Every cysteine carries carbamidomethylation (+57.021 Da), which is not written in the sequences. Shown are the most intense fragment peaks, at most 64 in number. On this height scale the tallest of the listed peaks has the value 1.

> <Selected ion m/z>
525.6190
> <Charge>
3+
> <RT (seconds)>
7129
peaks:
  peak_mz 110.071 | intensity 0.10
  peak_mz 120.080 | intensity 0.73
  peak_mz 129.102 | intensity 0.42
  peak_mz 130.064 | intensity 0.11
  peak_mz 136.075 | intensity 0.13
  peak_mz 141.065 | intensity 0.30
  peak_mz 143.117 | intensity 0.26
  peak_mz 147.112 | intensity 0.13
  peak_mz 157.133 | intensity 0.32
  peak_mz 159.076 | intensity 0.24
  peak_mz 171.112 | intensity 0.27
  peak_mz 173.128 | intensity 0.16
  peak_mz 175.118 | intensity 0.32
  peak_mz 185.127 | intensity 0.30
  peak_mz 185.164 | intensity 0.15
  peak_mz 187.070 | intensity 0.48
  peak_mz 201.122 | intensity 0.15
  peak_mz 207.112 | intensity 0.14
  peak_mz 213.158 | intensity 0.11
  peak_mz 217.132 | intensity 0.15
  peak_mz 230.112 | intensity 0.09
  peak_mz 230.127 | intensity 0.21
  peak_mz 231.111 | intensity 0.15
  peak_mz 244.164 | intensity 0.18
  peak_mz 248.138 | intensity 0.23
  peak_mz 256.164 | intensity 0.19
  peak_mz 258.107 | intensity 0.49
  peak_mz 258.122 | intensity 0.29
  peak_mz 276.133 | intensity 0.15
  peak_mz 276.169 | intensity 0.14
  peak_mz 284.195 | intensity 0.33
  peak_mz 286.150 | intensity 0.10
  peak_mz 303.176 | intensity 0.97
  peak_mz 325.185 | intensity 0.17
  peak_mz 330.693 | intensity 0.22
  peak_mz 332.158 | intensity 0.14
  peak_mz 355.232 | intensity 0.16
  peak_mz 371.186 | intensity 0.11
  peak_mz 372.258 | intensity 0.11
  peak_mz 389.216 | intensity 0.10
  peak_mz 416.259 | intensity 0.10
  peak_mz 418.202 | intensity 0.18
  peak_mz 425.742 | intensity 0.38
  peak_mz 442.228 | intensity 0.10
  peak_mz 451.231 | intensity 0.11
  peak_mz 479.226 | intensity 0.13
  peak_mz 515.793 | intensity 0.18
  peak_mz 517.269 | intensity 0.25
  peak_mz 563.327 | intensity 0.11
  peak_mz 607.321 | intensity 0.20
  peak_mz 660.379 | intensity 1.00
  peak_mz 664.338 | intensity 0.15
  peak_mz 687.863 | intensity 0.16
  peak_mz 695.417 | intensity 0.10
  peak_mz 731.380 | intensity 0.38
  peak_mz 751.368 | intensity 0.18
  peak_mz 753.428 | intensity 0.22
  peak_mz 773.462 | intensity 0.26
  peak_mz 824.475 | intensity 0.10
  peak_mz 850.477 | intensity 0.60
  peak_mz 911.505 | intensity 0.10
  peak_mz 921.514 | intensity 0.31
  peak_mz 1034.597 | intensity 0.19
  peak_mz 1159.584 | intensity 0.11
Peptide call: LSIRPWASFVDQR (prob. 99%)
Modifications: none
Calculated monoisotopic mass: 1573.8365 Da
Matched intensity: 26%
Cleavages seen: 8 of 12
Protein: PRA1 family protein (RABAC1, A0A671Z124)
Taxon: Sparus aurata
Neutral mass: 1573.835 Da
Stretches of unproven order: I3-A7
Ions assigned:
303.176,y2
120.080,imm(F)
731.380,y12 2+
175.118,y1
517.269,y4
751.368,y6
418.202,y3
687.863,y11 2+
173.128,a2
201.122,b2
664.338,y5
911.505,b8
824.475,b7
286.150,y2-NH3
Likely also present: ADAIAVIAPSFFKPK/3 at m/z 525.64, with y1 147.112, b2 187.070, y2 244.164, b3 258.107, y3 372.258, b5 442.228, y6 753.428, y7 850.477, y8 921.514, y9 1034.597

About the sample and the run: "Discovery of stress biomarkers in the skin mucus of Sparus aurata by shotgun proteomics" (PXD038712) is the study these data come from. Origin (species): Sparus aurata. Conditions of this sample: material: skin mucus; treatment: hypoxia. Proteolysis was carried out with trypsin. Acquired on Q Exactive.